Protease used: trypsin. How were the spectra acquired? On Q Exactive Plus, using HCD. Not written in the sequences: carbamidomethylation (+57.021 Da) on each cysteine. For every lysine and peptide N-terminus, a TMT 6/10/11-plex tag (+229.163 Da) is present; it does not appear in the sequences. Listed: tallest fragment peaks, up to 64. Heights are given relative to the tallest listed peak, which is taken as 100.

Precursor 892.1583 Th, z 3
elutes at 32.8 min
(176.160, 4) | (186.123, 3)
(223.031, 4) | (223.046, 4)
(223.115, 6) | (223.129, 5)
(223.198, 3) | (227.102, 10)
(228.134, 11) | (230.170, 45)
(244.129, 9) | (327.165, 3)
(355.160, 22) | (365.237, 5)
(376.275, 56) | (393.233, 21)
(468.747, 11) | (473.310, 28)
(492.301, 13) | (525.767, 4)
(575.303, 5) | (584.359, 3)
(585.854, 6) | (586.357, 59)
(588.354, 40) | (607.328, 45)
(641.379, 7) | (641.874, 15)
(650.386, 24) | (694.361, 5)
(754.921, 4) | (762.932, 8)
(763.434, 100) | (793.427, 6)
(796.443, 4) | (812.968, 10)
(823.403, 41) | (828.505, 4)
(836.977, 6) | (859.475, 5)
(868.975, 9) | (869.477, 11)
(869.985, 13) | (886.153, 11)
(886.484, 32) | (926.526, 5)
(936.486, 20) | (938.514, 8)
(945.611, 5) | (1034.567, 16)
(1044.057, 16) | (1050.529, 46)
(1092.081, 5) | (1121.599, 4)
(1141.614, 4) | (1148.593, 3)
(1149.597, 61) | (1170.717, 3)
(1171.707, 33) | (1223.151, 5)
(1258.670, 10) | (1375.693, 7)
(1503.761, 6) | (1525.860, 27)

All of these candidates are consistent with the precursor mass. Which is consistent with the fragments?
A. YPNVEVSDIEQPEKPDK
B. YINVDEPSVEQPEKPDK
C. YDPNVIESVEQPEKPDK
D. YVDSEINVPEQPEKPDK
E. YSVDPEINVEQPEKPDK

D, which is YVDSEINVPEQPEKPDK. How many b and y ions match? 12 for A, 12 for B, 12 for C, 26 for D and 13 for E.

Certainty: 99%
Matched peaks:
ion	m/z
internal PE	227.102
internal IN	228.134
cleaved tag	230.170
internal PEQ	355.160
a1	365.237
y1	376.275
b1	393.233
y4 2+	473.310
b2	492.301
internal PEK	584.359
y6 2+	586.357
y3	588.354
b3	607.328
y7-H2O 2+	641.379
y7-NH3 2+	641.874
y7 2+	650.386
b4	694.361
y9-NH3 2+	754.921
y9 2+	763.434
internal PEKPD	796.443
y10 2+	812.968
b5	823.403
y11 2+	869.985
parent-H2O 3+	886.153
parent-NH3 3+	886.484
y12 2+	926.526
b6	936.486
internal PEQPEK	938.514
y4	945.611
y14 2+	1034.567
b14 2+	1044.057
b7	1050.529
y15 2+	1092.081
a8	1121.599
y16 2+	1141.614
b8	1149.597
y6	1171.707
b10	1375.693
b11	1503.761
y9	1525.860